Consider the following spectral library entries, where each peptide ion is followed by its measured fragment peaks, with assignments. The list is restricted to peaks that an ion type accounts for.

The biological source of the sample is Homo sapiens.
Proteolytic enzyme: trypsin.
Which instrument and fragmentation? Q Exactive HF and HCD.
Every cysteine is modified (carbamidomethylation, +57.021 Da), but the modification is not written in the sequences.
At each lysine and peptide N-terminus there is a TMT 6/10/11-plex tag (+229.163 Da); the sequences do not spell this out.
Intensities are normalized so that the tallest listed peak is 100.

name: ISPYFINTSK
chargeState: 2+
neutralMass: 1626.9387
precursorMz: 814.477
m/z,интенсивность %,отнесение
120.08,4,immonium F
136.08,8,immonium Y
230.17,100,cleaved tag
315.26,30,a1
343.25,29,b1
348.16,5,internal-SPY
376.28,11,y1
402.29,6,a2
408.19,7,internal-PYF
412.28,3,b2-H2O
430.29,23,b2
463.31,12,y2
495.22,4,internal-SPYF
564.36,11,y3
660.38,5,y4-H2O
661.37,3,y4-NH3
662.41,6,a4
678.40,18,y4
690.40,9,b4
791.48,9,y5
809.48,11,a5
837.47,12,b5
938.55,8,y6
950.55,3,b6
1064.60,3,b7
1198.67,10,y8
1285.70,7,y9
Est. probability: 99%

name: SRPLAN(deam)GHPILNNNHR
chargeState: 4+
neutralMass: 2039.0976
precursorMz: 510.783
m/z,интенсивность %,отнесение
110.07,100,immonium H
112.09,3,immonium R-NH3
158.09,5,y1-NH3
167.09,6,internal-GH-CO
175.12,26,y1
183.15,53,internal-PL-CO
195.09,4,internal-GH
211.14,13,internal-PL
230.17,13,cleaved tag
235.12,3,internal-HP
237.16,4,b2^2+
277.17,5,b3-NH3^2+
295.15,4,y2-NH3
312.18,7,y2
342.22,3,b4^2+
355.20,4,b8^3+
377.74,4,b5^2+
409.19,4,y3-NH3
426.22,5,y3
435.26,90,b6^2+
456.28,16,b2-NH3
463.77,54,b7^2+
473.30,3,b2
523.24,5,y4-NH3
532.30,61,b8^2+
540.26,10,y4
637.28,9,y5-NH3
654.31,28,y5
666.41,7,b4-NH3
737.45,5,b5-NH3
750.36,11,y6-NH3
754.48,3,b5
767.39,49,y6
852.48,3,b6-NH3
869.50,5,b6
880.47,12,y7
898.53,6,a7
909.50,4,b7-NH3
926.53,15,b7
977.53,9,y8
Est. probability: 99%